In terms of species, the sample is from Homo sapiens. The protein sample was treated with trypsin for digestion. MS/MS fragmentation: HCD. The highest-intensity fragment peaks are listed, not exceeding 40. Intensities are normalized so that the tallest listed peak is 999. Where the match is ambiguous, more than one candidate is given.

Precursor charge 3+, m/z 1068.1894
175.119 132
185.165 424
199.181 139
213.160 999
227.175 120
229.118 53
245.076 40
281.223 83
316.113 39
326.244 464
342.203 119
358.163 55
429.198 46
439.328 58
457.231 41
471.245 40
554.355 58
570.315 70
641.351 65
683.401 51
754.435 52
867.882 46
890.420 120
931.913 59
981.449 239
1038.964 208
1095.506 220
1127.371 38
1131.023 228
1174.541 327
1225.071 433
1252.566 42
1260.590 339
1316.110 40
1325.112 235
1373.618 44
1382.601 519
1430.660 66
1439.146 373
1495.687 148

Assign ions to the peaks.
175.119,y(1)
890.420,y(7)
867.882,y(14)++
931.913,y(15)++
981.449,y(16)++
1038.964,y(17)++
1095.506,y(18)++
1131.023,y(19)++
1174.541,y(20)++
1225.071,y(21)++
1260.590,y(22)++
1325.112,y(23)++
1382.601,y(24)++
1439.146,y(25)++
1495.687,y(26)++
213.160,b(2)
326.244,b(3)
439.328,b(4)
554.355,b(5)
683.401,b(6)
754.435,b(7)
1316.110,y(23)-H2O++
1373.618,y(24)-H2O++
1430.660,y(25)-NH3++
185.165,a(2)
199.181,internal LI-CO
227.175,internal LI
229.118,internal LD
245.076,internal DE
316.113,internal DEA
342.203,internal ILD
358.163,internal LDE
429.198,internal LDEA
471.245,internal ILDE

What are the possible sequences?
1) VLILDEATSALDVQC[Carbamidomethyl]EQALQDWNSRGDR - 0.99

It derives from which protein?
Antigen peptide transporter 2 (TAP2, Q03519), residues 627 to 654.

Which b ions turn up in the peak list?
b2, b3, b4, b5, b6 and b7.

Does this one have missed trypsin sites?
The number of missed sites is 1: after R25.